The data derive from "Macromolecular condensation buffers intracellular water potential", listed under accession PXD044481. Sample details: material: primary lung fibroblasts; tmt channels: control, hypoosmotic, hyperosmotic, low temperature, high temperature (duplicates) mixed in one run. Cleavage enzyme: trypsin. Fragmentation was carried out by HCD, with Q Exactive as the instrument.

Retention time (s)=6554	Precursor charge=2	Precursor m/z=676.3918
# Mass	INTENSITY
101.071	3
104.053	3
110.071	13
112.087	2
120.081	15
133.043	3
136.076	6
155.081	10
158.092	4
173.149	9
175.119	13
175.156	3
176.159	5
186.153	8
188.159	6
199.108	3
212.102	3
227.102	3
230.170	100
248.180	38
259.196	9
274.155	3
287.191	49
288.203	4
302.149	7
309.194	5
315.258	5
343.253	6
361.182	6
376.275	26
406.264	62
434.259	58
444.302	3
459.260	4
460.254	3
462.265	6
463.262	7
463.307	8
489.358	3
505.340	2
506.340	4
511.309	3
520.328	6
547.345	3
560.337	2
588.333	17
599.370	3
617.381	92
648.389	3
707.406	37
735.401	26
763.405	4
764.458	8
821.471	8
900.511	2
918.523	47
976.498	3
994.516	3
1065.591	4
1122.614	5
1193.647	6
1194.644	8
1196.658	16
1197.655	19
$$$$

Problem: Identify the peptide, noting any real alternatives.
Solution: [TMT6plex]-GFPGFPGSK[TMT6plex]
Confidence: very high

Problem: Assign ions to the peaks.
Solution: 376.275 is y_1+ | 463.307 is y_2+ | 520.328 is y_3+ | 617.381 is y_4+ | 309.194 is y_4++ | 821.471 is y_6+ | 918.523 is y_7+ | 1065.591 is y_8+ | 287.191 is b_1+ | 434.259 is b_2+ | 588.333 is b_4+ | 735.401 is b_5+ | 976.498 is b_8+ | 599.370 is y_4-H2O+ | 900.511 is y_7-H2O+ | 259.196 is a_1+ | 406.264 is a_2+ | 560.337 is a_4+ | 707.406 is a_5+ | 155.081 is internal PG | 302.149 is internal FPG | 120.081 is imm. F | 230.170 is whole tag

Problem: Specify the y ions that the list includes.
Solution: y1, y2, y3, y4, y6, y7 and y8.